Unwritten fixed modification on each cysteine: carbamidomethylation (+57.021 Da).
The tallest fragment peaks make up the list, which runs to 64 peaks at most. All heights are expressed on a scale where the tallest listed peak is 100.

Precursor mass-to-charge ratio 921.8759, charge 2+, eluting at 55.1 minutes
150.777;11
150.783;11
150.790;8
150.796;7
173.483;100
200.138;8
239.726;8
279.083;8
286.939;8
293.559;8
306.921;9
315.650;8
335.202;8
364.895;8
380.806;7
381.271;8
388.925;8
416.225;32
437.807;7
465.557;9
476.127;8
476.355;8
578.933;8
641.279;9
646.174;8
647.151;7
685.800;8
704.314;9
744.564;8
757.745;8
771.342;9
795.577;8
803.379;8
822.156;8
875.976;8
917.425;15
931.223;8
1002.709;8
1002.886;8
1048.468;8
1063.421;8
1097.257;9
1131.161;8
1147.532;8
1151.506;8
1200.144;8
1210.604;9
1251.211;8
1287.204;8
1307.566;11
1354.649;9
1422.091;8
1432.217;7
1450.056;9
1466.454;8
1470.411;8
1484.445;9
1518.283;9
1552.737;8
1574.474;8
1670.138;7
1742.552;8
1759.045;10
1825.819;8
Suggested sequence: MM(ox)EQCVMNVCQPGSR (confidence 0.55) or M(ox)MEQCVMNVCQPGSR (confidence 0.45)
Protein: fructose-bisphosphatase (CHLRE_12g510650v5, A8IKQ0) | Residues: 224-238 | Neutral mass: 1841.737 Da
Peaks accounted for for the first candidate: y4 = 416.225, y8 = 917.425, y11 = 1307.566, y6 = 704.314, y7 = 803.379, y10 = 1147.532, b2 = 279.083, y9 = 1048.468

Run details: The sample was obtained from Chlamydomonas reinhardtii. Proteins were digested with trypsin. These are HCD spectra acquired on Orbitrap Fusion.